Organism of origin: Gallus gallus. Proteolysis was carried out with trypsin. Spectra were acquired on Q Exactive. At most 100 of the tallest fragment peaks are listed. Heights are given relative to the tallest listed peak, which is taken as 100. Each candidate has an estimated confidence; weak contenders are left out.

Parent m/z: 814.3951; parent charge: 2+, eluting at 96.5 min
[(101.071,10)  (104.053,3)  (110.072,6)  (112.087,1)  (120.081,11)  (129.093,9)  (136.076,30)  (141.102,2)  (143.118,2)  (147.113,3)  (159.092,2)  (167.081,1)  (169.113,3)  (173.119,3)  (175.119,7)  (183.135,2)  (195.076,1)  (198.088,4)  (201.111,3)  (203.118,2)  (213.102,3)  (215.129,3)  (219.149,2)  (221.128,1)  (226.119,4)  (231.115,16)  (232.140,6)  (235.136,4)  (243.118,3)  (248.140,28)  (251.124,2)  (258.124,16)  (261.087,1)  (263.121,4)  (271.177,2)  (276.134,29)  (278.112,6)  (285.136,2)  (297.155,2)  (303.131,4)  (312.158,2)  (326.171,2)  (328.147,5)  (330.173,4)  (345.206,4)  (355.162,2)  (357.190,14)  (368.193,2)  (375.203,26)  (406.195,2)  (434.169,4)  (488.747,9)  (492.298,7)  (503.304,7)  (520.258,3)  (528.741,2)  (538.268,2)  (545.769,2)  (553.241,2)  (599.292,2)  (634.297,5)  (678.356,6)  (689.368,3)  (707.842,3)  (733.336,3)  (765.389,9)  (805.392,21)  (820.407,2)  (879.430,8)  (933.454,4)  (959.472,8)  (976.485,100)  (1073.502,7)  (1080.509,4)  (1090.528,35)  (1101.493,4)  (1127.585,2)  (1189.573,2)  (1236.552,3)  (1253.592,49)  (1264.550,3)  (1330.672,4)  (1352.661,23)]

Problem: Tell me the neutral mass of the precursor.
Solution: 1626.776 Da; that is (m/z − 1.00728) times 2.

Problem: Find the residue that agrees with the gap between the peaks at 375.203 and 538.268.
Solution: Observed difference: 163.065. Matching residue: tyrosine (Y). Residue mass: 163.063.

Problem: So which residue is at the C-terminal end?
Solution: Arginine [R].

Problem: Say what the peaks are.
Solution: 175.119: y1; 232.140: y2; 492.298: y4; 678.356: y6; 765.389: y7; 879.430: y8; 976.485: y9; 488.747: y9(2+); 1090.528: y10; 545.769: y10(2+); 1253.592: y11; 1352.661: y12; 276.134: b2; 375.203: b3; 538.268: b4; 1073.502: y10-NH3; 258.124: b2-H2O; 357.190: b3-H2O; 520.258: b4-H2O; 634.297: b5-H2O; 101.071: a1; 248.140: a2; 805.392: p-H2O(2+); 278.112: internal YN; 112.087: immonium R-NH3; 120.081: immonium F; 136.076: immonium Y

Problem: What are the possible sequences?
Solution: QFVYNPNSGEFLGR (prob. 0.99)

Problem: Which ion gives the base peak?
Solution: For m/z 976.485, the assignment is y9: the last 9 residues (PNSGEFLGR), charge 1+.

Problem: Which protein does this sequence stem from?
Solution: Sodium/potassium-transporting ATPase subunit beta-3 (ATP1B3, P33879), residues 18 to 31.

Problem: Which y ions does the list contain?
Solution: y1, y2, y4, y6, y7, y8, y9, y10, y11 and y12.